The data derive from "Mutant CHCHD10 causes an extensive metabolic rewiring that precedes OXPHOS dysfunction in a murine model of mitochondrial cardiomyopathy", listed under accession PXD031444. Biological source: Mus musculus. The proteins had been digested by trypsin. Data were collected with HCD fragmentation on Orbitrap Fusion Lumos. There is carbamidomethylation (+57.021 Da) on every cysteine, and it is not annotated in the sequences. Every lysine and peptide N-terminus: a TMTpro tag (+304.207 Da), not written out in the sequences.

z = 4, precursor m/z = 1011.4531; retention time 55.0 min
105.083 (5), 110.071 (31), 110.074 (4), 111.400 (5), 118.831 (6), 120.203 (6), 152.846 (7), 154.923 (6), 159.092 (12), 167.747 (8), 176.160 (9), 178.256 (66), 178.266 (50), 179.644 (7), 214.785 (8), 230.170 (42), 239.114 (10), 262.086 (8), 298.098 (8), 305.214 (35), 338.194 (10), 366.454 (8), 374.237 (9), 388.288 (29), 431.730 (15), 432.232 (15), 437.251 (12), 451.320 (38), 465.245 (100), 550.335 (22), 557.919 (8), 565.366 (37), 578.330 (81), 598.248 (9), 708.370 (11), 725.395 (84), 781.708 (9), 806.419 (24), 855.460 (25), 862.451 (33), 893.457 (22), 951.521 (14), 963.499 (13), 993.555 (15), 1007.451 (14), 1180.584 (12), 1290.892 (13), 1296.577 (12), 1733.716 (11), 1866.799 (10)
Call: CIPMSWTCDKEDDCENGEDETHCNK (confidence 90%)
PTMs: only the fixed ones
Share of listed intensity explained: 59%
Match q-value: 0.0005
Source protein: Prolow-density lipoprotein receptor-related protein 1 (Lrp1, Q91ZX7)
Taxon: Mus musculus
Identified fragments:
  451.320 y1+
  565.366 y2+
  725.395 y3+
  862.451 y4+
  431.730 y4++
  963.499 y5+
  465.245 b1+
  578.330 b2+
  806.419 b4+
  893.457 b5+
  1180.584 b7+
  708.370 y3-NH3+
  437.251 a1+
  550.335 a2+
  239.114 int TH
  262.086 int TC
  298.098 int HC
  110.071 imm H
  159.092 imm W
  305.214 tag ion
  432.232 y4++ M+1